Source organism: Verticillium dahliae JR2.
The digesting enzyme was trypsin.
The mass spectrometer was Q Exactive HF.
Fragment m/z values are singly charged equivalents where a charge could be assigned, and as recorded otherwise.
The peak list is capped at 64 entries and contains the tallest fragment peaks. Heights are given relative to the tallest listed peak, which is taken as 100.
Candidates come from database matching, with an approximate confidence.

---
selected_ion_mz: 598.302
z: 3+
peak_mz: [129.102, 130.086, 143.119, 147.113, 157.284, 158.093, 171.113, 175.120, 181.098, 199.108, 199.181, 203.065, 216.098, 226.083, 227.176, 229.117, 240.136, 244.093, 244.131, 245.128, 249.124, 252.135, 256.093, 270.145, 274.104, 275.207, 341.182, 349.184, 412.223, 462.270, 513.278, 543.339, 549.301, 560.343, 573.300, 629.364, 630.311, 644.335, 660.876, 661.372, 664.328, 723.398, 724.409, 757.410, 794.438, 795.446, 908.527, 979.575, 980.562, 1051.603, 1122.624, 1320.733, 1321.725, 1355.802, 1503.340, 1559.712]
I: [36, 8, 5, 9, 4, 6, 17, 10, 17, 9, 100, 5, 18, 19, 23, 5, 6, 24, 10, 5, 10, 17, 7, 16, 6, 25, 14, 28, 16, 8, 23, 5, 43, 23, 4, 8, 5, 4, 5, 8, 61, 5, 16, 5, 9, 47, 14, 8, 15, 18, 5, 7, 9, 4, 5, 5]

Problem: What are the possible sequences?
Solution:
* ASDIKEISDGLDSLSSR [very high, 99%]

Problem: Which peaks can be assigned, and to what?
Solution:
| m/z | ion |
|---|---|
| 158.093 | y1-NH3 |
| 175.120 | y1 |
| 245.128 | y2-NH3 |
| 256.093 | b3-H2O |
| 274.104 | b3 |
| 349.184 | y3 |
| 462.270 | y4 |
| 549.301 | y5 |
| 664.328 | y6 |
| 757.410 | b7 |

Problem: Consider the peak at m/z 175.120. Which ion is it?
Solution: That's y1 at m/z 175.120, in other words the last residue (R), charge 1+.

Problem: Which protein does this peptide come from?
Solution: 2-oxoglutarate reductase (BJF96_g5875, A0A2J8F126), residues 446 to 462.

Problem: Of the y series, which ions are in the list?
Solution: y1, y3, y4, y5 and y6.

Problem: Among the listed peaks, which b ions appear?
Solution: b3 and b7.